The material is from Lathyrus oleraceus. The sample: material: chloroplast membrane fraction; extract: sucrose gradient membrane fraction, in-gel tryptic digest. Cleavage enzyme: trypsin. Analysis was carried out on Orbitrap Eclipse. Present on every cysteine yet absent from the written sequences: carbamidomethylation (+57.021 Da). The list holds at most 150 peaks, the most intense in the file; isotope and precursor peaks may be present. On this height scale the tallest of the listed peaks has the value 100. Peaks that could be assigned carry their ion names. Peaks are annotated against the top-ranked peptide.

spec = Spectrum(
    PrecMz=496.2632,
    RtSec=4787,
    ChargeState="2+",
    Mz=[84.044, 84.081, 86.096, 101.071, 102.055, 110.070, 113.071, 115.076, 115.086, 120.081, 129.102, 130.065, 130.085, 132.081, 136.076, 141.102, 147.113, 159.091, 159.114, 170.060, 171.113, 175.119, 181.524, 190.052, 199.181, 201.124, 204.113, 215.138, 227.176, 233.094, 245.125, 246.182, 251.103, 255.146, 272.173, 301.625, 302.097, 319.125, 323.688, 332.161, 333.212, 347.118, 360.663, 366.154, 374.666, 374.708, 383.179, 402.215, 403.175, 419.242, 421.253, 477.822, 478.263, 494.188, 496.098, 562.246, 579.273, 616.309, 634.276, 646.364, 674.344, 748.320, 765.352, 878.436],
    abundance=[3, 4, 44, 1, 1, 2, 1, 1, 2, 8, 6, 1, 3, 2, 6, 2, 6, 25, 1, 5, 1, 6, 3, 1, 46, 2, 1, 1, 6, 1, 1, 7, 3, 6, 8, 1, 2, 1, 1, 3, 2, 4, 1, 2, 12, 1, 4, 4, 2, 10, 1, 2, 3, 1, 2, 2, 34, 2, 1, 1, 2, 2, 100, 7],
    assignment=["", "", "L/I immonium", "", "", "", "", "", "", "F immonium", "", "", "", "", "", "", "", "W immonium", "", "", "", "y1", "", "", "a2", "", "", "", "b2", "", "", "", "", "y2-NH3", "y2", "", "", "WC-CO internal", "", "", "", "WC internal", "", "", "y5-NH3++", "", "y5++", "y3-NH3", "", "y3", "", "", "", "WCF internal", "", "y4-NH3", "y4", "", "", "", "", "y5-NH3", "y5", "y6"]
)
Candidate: LIWCFPR
Conf.: 99%
Modifications: only the fixed ones
Chemical formula: C48H70N12O9S
Calculated monoisotopic mass: 990.5109 Da
Matched intensity: 77%
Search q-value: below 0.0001
Taxon: Pisum sativum
Precursor neutral mass: 990.512 Da
Residues whose order the peaks leave open: none